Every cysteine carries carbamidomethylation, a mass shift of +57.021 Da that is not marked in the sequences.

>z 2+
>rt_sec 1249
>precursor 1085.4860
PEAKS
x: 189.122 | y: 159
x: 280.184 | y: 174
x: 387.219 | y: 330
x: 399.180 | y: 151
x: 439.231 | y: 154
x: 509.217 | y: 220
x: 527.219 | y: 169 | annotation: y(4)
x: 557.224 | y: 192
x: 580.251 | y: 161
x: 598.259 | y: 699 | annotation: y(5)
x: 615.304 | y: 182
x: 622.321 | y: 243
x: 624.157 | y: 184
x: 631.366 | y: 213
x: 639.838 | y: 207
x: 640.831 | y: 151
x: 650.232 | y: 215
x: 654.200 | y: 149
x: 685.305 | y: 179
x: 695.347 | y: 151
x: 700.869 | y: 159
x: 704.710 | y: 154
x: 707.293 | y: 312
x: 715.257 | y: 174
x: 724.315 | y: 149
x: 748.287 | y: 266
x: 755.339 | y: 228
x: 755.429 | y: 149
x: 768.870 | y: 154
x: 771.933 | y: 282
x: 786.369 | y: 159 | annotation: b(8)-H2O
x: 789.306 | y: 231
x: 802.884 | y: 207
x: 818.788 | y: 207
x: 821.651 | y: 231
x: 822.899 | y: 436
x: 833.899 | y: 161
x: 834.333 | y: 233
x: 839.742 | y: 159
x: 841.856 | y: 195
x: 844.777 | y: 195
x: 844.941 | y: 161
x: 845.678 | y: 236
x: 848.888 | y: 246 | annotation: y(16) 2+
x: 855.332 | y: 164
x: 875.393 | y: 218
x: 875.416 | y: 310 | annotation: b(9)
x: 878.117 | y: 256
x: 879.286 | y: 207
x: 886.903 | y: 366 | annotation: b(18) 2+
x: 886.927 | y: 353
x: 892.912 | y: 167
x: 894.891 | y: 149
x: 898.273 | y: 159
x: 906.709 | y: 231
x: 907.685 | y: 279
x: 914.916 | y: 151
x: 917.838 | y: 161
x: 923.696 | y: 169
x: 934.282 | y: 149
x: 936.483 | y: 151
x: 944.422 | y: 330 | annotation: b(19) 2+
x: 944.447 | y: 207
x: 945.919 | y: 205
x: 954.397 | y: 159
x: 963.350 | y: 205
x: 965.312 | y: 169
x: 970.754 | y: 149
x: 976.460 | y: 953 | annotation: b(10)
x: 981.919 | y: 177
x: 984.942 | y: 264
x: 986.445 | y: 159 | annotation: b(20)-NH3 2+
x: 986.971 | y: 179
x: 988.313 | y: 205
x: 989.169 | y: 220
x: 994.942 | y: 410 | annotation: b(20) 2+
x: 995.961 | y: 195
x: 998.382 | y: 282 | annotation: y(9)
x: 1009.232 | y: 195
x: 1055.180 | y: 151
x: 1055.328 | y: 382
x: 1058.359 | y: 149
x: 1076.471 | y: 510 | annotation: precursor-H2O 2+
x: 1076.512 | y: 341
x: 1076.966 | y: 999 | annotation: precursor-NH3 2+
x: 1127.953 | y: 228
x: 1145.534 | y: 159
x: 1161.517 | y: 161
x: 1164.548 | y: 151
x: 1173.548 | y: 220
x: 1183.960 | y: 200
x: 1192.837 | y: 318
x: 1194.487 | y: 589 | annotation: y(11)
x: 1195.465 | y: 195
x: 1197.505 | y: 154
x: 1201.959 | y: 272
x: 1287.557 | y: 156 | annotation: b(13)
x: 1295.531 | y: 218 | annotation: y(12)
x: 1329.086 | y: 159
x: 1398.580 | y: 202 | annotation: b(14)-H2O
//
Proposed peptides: {"EGTVSDKSATPVDEGVAEDTY": "high"}
PTMs: none
Formula: C90H140N22O40
Error: -1.0 ppm
Matched intensity: 29%
Taxon: Homo sapiens
Precursor neutral mass: 2168.957 Da

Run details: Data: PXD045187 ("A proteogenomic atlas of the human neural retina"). The material is from Homo sapiens. Digestion was done with chymotrypsin. Instrument: timsTOF Pro 2.